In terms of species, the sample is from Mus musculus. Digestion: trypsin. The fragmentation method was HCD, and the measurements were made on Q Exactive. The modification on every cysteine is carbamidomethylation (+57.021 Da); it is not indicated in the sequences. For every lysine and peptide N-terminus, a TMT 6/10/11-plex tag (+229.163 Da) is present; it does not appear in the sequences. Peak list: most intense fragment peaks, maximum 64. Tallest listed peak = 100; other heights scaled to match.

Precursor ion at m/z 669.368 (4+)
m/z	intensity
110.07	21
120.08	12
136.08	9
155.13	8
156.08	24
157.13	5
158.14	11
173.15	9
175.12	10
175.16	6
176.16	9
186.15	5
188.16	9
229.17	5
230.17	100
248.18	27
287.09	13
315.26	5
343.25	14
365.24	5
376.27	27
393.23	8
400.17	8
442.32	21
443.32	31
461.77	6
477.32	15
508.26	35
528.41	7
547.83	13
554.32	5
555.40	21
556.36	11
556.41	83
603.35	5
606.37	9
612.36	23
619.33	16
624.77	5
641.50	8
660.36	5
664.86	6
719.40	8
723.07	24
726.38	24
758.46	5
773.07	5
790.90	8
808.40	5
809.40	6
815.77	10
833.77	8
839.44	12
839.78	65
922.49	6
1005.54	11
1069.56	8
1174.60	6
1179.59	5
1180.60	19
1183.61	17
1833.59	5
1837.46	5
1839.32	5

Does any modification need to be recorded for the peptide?
No, there is none to report.

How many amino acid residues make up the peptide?
It has 14 residues.

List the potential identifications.
YDGKWEVDEMKETK
How sure: near certain
Alternatives: nothing close

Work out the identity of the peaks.
376.27: y1; 477.32: y2; 606.37: y3; 547.83: y5^2; 612.36: y6^2; 719.40: y8^2; 723.07: y12^3; 393.23: b1; 508.26: b2; 461.77: b4^2; 619.33: b6^2; 726.38: b8^2; 790.90: b9^2; 603.35: y6-H2O^2; 660.36: b7-NH3^2; 365.24: a1; 664.86: precursor-H2O^4; 136.08: imm(Y); 230.17: intact tag

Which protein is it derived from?
Calnexin (Canx, P35564), residues 101 to 114.

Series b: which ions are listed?
b1, b2, b4, b6, b8 and b9.